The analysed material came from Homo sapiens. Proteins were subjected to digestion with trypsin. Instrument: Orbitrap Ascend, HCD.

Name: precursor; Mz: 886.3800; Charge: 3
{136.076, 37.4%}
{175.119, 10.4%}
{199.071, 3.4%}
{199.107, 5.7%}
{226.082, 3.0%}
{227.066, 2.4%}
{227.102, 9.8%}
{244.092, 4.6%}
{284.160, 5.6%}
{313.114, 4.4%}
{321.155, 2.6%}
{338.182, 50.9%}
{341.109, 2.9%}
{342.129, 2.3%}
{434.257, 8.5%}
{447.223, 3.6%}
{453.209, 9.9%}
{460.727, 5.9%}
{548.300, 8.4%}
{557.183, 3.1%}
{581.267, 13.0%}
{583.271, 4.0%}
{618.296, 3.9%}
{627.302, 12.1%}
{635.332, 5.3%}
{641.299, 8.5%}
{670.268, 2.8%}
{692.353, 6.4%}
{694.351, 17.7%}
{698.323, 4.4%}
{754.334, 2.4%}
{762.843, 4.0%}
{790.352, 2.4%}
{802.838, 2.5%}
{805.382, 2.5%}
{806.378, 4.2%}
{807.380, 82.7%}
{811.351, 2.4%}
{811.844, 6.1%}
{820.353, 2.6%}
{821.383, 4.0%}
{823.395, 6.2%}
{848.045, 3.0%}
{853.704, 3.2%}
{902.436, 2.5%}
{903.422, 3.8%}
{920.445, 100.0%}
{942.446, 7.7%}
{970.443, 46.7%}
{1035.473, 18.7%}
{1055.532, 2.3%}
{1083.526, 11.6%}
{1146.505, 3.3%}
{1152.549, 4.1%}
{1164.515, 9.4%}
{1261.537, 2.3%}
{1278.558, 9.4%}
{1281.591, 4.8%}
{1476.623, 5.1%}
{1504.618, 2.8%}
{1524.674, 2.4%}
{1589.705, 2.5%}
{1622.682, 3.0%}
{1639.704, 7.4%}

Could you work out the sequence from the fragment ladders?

With a charge of 3+, the precursor at m/z 886.3800 amounts to 2656.118 Da as a neutral molecule.

y ions read from the C-terminal end; the starting point is water plus a proton (19.018):
y1 175.119: +156.101 = R
y2 338.182: +163.063 = Y
y3 453.209: +115.027 = D
y4 581.267: +128.058 = Q
y5 694.351: +113.084 = L/I
y6 823.395: +129.044 = E
y7 920.445: +97.050 = P
y8 1035.473: +115.028 = D
y9 1164.515: +129.042 = E
y10 1278.558: +114.043 = N
MH+ - last y ion: 1378.57 = residues left unassigned

Series: b; read from: N-terminus; start: a proton (1.007):
b1 434.257: +433.250 = E with the terminal +304.21
b2 548.300: +114.043 = N
b3 635.332: +87.032 = S
b4 692.353: +57.021 = G
b5 807.380: +115.027 = D
b6 970.443: +163.063 = Y
b7 1083.526: +113.083 = L/I

Given the precursor mass, the b ion at 1083.526 and the y ion at 1278.558 break bonds that are 296.05 apart: residues left unassigned

From these steps alone: (tmtpro)-ENSGDYL<gap 296.05>NEDPELQDYR. I and L are not distinguished.

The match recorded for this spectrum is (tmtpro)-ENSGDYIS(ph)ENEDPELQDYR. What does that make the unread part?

296.05: S(ph)E, 296.041 by calculation
Calculated mass 2656.114 Da; observed 2656.118 Da.

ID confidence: 99%
Assigned peaks:
m/z 136.076: imm Y
m/z 175.119: y1
m/z 199.107: int(PE-28)
m/z 226.082: int(EN-18)
m/z 227.102: int(PE)
m/z 244.092: int(EN)
m/z 321.155: y2-17
m/z 338.182: y2
m/z 342.129: int(EDP)
m/z 434.257: b1
m/z 453.209: y3
m/z 460.727: y7^2
m/z 548.300: b2
m/z 581.267: y4
m/z 583.271: int(PELQD)
m/z 635.332: b3
m/z 692.353: b4
m/z 694.351: y5
m/z 790.352: b5-17
m/z 805.382: y6-18
m/z 807.380: b5
m/z 823.395: y6
m/z 902.436: y7-18
m/z 903.422: y7-17
m/z 920.445: y7
m/z 942.446: a6
m/z 970.443: b6
m/z 1035.473: y8
m/z 1055.532: a7
m/z 1083.526: b7
m/z 1146.505: y9-18
m/z 1152.549: b8-98
m/z 1164.515: y9
m/z 1261.537: y10-17
m/z 1278.558: y10
m/z 1281.591: b9-98
m/z 1476.623: y12-98
m/z 1524.674: b11-98
m/z 1589.705: y13-98
m/z 1639.704: b12-98